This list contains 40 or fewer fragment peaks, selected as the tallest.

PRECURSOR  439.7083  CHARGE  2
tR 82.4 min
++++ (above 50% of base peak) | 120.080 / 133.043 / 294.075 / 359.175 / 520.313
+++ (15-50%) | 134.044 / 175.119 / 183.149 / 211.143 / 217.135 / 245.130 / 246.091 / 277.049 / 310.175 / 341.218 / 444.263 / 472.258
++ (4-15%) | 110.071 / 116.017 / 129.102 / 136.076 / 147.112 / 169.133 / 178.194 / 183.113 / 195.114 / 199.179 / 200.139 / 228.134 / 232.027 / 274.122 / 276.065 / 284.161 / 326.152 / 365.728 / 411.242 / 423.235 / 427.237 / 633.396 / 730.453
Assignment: IMNLIC(+57.02)D (0.98)
PTMs: carbamidomethylation on C6
Share of listed intensity explained: 44%
Bonds covered: 5 of 6
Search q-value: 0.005
Protein: Retinol dehydrogenase 5 (RDH5, Q92781)
Organism: Homo sapiens
Measured neutral mass: 877.402 Da
Order taken from the database: I1-M2
Fragment ions:
mz,ion
133.043,imm. C(cam)
134.044,y1
217.135,a2
245.130,b2
276.065,y2-H2O
294.075,y2
341.218,internal-NLI
359.175,b3
444.263,a4
472.258,b4

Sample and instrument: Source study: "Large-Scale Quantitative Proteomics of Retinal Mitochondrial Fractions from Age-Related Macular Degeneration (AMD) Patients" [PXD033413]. The sample derives from Homo sapiens. Conditions of this sample: material: retinal pigment epithelium, organelle-enriched fraction; clinical group: no AMD (Minnesota Grading System stage 1). The enzyme used for digestion was trypsin. Data acquired on Orbitrap Fusion Lumos.